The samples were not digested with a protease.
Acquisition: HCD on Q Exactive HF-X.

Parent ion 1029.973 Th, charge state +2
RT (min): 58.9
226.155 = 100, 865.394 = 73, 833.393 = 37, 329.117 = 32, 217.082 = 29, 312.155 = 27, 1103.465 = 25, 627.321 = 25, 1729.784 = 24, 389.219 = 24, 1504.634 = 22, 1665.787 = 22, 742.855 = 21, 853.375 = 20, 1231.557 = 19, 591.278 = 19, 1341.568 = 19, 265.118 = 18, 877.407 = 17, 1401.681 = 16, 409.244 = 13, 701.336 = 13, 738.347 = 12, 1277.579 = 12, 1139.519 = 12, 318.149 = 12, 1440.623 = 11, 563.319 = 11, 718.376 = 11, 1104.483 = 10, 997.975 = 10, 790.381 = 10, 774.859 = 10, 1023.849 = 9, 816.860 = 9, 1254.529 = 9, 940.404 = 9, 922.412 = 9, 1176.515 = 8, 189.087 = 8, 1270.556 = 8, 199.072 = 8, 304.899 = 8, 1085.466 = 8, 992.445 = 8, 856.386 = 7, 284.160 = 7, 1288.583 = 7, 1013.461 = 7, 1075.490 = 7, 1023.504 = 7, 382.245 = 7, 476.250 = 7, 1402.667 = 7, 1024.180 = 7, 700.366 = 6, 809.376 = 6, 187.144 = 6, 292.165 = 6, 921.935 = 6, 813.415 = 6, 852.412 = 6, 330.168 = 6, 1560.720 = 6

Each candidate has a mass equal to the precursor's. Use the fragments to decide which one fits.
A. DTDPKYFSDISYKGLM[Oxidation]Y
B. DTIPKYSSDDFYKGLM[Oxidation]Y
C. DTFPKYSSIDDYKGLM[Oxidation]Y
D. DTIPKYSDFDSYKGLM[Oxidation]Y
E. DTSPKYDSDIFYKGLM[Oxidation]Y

Option D: DTIPKYSDFDSYKGLM[Oxidation]Y. Matches among the b and y ions: 8 for A, 15 for B, 7 for C, 18 for D and 7 for E.

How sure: firm, 99%
Ions assigned:
| m/z | ion |
|---|---|
| 865.39 | y14++ |
| 833.39 | y14-CH4SO++ |
| 329.12 | y2 |
| 217.08 | b2 |
| 312.16 | b3-H2O |
| 627.32 | y5 |
| 1729.78 | y14 |
| 389.22 | int. PKY |
| 1504.63 | y12 |
| 1665.79 | y14-CH4SO |
| 591.28 | int. PKYSD |
| 1341.57 | y11 |
| 265.12 | y2-CH4SO |
| 877.41 | y7 |
| 738.35 | int. PKYSDF |
| 1139.52 | y9 |
| 318.15 | int. GLM[Oxidation] |
| 563.32 | y5-CH4SO |
| 718.38 | b6 |
| 997.98 | precursor-CH4SO++ |
| 790.38 | y6 |
| 816.86 | y13++ |
| 1254.53 | y10 |
| 189.09 | a2 |
| 199.07 | b2-H2O |
| 992.45 | y8 |
| 856.39 | y14-H2O++ |
| 476.25 | int. PKYS |
| 700.37 | b6-H2O |
| 809.38 | b14++ |
| 921.94 | y15++ |
| 813.42 | y7-CH4SO |
| 330.17 | b3 |
| 1560.72 | b13 |